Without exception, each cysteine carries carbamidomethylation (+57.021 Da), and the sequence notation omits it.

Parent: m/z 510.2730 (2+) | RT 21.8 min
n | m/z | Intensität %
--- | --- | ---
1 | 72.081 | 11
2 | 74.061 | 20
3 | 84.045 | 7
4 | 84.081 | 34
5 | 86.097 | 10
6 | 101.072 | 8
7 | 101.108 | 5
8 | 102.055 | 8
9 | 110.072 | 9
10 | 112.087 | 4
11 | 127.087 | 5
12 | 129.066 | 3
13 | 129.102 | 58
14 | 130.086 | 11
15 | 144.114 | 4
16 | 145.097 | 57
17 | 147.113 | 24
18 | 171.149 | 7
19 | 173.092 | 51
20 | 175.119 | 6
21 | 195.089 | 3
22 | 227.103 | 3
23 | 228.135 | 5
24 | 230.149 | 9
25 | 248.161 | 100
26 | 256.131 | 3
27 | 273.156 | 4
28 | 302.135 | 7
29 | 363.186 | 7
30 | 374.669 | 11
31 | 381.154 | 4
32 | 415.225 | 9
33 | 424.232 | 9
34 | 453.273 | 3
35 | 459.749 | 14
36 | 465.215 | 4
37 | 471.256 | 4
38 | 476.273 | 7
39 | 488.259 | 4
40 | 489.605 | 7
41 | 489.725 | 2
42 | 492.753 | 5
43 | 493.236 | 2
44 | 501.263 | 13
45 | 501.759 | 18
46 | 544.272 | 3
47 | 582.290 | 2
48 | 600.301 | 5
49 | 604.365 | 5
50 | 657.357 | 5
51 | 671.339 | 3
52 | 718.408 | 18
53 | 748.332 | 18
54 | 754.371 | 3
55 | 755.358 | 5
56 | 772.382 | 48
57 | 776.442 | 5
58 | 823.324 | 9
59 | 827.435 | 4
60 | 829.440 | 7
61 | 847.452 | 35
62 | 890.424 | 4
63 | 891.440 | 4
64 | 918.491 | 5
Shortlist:
* TAENKLDTK (near certain, 99%)
Formula: C42H74N12O17 | Theoretical neutral mass: 1018.5295 Da | Mass error: +1.9 ppm | Intensity explained: 78% | Backbone bonds with an ion: 8 of 8 | Protein: Deoxycytidylate deaminase (DCTD, P32321) | Species: Homo sapiens | Measured neutral mass: 1018.531 Da
Peak annotations:
- y2, 248.161
- y1-H2O, 129.102
- a2, 145.097
- b2, 173.092
- b7, 772.382
- y7, 847.452
- imm. K-NH3, 84.081
- y1, 147.113
- a1, 74.061
- p-NH3++, 501.759
- y6, 718.408
- y8++, 459.749
- p-H2O++, 501.263
- y1-NH3, 130.086
- imm. L/I, 86.097
- y7++, 424.232
- y2-H2O, 230.149
- y7-H2O++, 415.225
- imm. E, 102.055
- b3, 302.135
- y4, 476.273
- y3, 363.186
- imm. E-H2O, 84.045
- y7-H2O, 829.440
- y8, 918.491
- y5, 604.365
- imm. K, 101.108
- b6, 657.357
- b7-NH3, 755.358
- int. NKLD, 471.256
- b5, 544.272
- b7-H2O, 754.371

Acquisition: The specimen is from Homo sapiens. Sample details: material: glioblastoma cell line cells. Fragmentation used: HCD.